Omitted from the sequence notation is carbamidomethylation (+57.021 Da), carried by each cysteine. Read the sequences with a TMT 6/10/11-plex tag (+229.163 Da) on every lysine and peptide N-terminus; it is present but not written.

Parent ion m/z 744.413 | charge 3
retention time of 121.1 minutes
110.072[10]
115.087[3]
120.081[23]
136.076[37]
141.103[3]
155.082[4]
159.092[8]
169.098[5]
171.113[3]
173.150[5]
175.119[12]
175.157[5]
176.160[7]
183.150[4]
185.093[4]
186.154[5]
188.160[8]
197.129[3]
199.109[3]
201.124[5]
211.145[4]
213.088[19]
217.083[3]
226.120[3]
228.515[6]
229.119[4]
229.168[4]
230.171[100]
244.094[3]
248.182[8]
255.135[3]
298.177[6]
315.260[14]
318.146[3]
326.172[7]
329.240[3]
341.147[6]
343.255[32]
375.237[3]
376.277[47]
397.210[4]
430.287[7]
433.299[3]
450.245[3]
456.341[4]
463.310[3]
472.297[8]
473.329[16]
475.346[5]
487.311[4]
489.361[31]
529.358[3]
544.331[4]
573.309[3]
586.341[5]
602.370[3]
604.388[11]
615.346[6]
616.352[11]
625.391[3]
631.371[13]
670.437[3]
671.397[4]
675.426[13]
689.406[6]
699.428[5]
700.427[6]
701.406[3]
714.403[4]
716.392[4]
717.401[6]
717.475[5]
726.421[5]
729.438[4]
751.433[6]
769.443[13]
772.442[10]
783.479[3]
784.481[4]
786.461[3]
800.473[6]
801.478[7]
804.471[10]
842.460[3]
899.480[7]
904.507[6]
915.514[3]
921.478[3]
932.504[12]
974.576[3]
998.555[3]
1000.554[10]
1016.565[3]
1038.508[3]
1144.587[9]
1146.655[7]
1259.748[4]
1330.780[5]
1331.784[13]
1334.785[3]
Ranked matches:
1. IPGQGSYPDIAVEADLK (prob. 0.99)
Elemental formula: C95[13C]8H165N21[15N]2O31; Calculated monoisotopic mass: 2230.2251 Da; Protein match: DnaJ homolog 1, mitochondrial (MDJ1, P35191); Location: 317-333; Taxon: Saccharomyces cerevisiae; Stretches of unproven order: P2-Q4, G5-S6, P8-D9, A11-V12
What each peak is: Imm-Y (136.076), whole tag (230.171), a1 (315.260), internal PDI (326.172), b1 (343.255), y1 (376.277), internal PDIA (397.210), y2 (489.361), y8^2 (544.331), y3 (604.388), b4 (625.391), y4 (675.426), b6-18 (751.433), b6 (769.443), y5-18 (786.461), y5 (804.471), a7 (904.507), b7 (932.504), y7 (974.576), b9 (1144.587)

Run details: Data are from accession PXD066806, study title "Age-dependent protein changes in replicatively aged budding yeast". The sample originates from Saccharomyces cerevisiae. Sample conditions: strain: BY4743 (diploid); material: isolated nuclei. Digestion of the proteins employed trypsin. Note that the instrument was Q Exactive.